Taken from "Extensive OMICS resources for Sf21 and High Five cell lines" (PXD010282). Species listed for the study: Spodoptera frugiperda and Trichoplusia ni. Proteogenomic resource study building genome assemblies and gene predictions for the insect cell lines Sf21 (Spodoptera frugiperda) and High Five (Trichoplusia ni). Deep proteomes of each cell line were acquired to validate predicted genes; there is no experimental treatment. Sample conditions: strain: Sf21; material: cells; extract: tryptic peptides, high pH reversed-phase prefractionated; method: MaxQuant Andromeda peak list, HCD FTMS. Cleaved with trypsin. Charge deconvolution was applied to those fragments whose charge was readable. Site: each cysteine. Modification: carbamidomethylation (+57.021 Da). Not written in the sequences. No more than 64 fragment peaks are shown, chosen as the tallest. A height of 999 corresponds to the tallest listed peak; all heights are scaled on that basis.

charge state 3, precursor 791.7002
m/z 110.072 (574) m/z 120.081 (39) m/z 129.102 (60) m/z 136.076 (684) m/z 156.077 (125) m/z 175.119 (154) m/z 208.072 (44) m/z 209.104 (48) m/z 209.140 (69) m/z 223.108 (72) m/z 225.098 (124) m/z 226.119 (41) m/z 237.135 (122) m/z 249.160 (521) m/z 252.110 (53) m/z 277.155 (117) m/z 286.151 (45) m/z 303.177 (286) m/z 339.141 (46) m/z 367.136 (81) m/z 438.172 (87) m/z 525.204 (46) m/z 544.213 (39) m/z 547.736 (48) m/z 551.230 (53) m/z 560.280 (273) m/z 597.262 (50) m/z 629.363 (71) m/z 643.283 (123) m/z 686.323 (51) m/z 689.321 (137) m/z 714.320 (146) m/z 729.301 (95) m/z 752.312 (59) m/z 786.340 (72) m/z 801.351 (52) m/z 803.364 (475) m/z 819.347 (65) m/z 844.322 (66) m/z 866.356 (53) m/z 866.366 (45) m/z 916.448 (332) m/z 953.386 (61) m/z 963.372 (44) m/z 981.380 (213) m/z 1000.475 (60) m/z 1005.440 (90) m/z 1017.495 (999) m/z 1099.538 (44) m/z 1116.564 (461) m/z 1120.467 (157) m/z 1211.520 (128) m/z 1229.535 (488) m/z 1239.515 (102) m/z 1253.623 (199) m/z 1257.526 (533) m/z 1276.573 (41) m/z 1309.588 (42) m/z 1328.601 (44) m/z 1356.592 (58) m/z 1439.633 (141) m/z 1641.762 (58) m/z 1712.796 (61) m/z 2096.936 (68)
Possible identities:
1. YLDGGHASGFN[Deamidated]HVTINEGAEQR	98%
Modified residues: deamidation on N11
Formula: C101H149N31O36
Monoisotopic mass: 2372.0782 Da
Precursor error: +0.3 ppm
Intensity explained: 81%
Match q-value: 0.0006
Neutral mass: 2372.079 Da
Residues the ladder does not order: Y1-L2, D3-H6, G9-F10, G18-E20
What each peak is:
175.119 y_1
303.177 y_2
560.280 y_5
689.321 y_6
803.364 y_7
916.448 y_8
1017.495 y_9
1116.564 y_10
1253.623 y_11
2096.936 y_20
277.155 b_2
643.283 b_6
714.320 b_7
801.351 b_8
1005.440 b_10
1120.467 b_11
1257.526 b_12
1356.592 b_13
286.151 y_2-NH3
786.340 y_7-NH3
1000.475 y_9-NH3
1099.538 y_10-NH3
1641.762 y_15-H2O
1712.796 y_16-H2O
1239.515 b_12-H2O
1439.633 b_14-H2O
249.160 a_2
686.323 a_7
1229.535 a_12
1328.601 a_13
209.104 internal HA
209.140 internal HV-CO
237.135 internal HV
252.110 internal GGH
367.136 internal DGGH
110.072 immonium H
120.081 immonium F
136.076 immonium Y